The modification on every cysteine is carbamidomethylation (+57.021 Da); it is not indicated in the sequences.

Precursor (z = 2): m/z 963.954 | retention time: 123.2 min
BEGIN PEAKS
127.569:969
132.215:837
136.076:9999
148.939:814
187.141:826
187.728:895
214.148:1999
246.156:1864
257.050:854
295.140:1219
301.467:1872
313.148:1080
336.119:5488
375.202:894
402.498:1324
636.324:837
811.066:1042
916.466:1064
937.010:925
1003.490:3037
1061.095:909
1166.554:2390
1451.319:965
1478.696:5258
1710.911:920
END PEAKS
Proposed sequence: DGYIPSQYSLQNWEAR
Chance of being right: 0.90
Modified residues: none
Chemical formula: C86H123N23O28
Intensity explained: 67%
Backbone bonds with an ion: 7 of 15
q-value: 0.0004
Observed mass: 1925.893 Da
Residues the ladder does not order: D1-Y3, P5-Q7, L10-W13, A15-R16
Marked peaks:
BEGIN PEAKS
127.569:969 <?>
132.215:837 <?>
136.076:9999 <immonium Y>
148.939:814 <?>
187.141:826 <?>
187.728:895 <?>
214.148:1999 <?>
246.156:1864 <y_2+>
257.050:854 <?>
295.140:1219 <PSQ-H2O internal>
301.467:1872 <?>
313.148:1080 <PSQ internal>
336.119:5488 <b_3+>
375.202:894 <y_3+>
402.498:1324 <?>
636.324:837 <?>
811.066:1042 <?>
916.466:1064 <y_7+>
937.010:925 <?>
1003.490:3037 <y_8+>
1061.095:909 <?>
1166.554:2390 <y_9+>
1451.319:965 <?>
1478.696:5258 <y_12+>
1710.911:920 <?>
END PEAKS

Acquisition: Origin (species): Sus scrofa domesticus. Protein digestion was performed with trypsin. Tandem mass spectra were obtained on Q Exactive HF by means of HCD fragmentation.